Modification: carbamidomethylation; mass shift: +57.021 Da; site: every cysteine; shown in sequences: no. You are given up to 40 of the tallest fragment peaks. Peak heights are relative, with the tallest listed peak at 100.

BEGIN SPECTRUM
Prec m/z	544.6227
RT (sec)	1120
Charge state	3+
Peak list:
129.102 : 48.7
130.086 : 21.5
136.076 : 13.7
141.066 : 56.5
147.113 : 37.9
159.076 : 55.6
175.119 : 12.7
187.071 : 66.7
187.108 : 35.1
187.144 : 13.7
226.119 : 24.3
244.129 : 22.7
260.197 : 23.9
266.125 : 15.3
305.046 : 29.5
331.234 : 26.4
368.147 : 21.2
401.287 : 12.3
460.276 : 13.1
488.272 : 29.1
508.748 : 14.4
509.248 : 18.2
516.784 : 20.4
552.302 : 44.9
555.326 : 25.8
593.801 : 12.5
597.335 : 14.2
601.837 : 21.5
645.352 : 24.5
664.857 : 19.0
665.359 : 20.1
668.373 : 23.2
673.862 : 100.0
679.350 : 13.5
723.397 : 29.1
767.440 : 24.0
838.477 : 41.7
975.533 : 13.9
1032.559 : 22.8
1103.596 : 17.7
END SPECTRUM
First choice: ADVGSVAGHAVAHEALK
Est. probability: 99%
Modified residues: none; Chemical formula: C70H114N22O23; Intensity explained: 78%; Backbone bonds with an ion: 15 of 16; From protein: Fructose-1,6-bisphosphate aldolase/phosphatase (fbp, A0A7J4MVX9); Position in protein: 10-26; Measured neutral mass: 1630.846 Da
Explained peaks: y14^2 (673.86); b2 (187.07); a2 (159.08); y1-18 (129.10); y11^2 (552.30); y8 (838.48); y1 (147.11); internal-SV (187.11); y15^2 (723.40); y9^2 (488.27); y3 (331.23); y13^2 (645.35); internal-VGS-18 (226.12); y7 (767.44); y2 (260.20); y6 (668.37); y10 (1032.56); internal-VGS (244.13); y1-17 (130.09); y12^2 (601.84); y10^2 (516.78); y14-18^2 iso1 (665.36); y14-18^2 (664.86); y11 (1103.60); internal-AGH (266.13); y5 (597.34); y9 (975.53); y4 (460.28)

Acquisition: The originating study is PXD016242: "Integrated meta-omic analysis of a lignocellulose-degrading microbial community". Experimental condition: organism: SEM1b microbial consortium (Ruminiclostridium thermocellum, Coprothermobacter proteolyticus, Methanothermobacter thermautotrophicus and others); material: cells from culture; medium: spruce cellulose medium; time: 23 h. The proteins underwent trypsin digestion. Fragmentation: HCD; instrument: Q Exactive.